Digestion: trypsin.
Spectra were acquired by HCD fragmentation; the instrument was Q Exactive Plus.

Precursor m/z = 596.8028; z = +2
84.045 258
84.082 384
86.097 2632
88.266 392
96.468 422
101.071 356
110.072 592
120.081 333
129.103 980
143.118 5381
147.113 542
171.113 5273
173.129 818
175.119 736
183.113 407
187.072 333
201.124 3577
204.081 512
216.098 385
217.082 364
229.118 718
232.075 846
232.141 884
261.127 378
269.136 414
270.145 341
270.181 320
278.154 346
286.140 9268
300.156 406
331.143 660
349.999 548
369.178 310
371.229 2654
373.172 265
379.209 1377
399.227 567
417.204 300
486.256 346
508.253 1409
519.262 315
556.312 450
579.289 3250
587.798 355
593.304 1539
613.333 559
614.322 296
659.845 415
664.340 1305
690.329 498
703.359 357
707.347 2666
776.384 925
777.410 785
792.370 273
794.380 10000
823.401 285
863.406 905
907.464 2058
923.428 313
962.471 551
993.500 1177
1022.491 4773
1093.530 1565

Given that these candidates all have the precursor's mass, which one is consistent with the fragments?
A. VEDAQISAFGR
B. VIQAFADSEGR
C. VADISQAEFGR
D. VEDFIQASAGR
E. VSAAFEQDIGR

Result: C, VADISQAEFGR. b and y ions with a match: 5 for A, 3 for B, 14 for C, 4 for D and 3 for E.

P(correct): 0.99
Fragment assignments: y1 +R (175.12), y2 +G (232.14), y3 +F (379.21), y4 +E (508.25), y5 +A (579.29), y6 +Q (707.35), y7 +S (794.38), y8 +I (907.46), y9 +D (1022.49), y10 +A (1093.53), b2 +VA (171.11), b3 +D (286.14), b4 +I (399.23), b5 +S (486.26), a2 (143.12), a4 (371.23), parent-H2O 2+ (587.80), int. IS-CO (173.13), int. IS-H2O (183.11), int. AD (187.07), int. IS (201.12), int. SQ (216.10), int. DI (229.12), int. ADI (300.16), immonium E-H2O (84.05), immonium L/I (86.10), immonium Q (101.07), immonium F (120.08)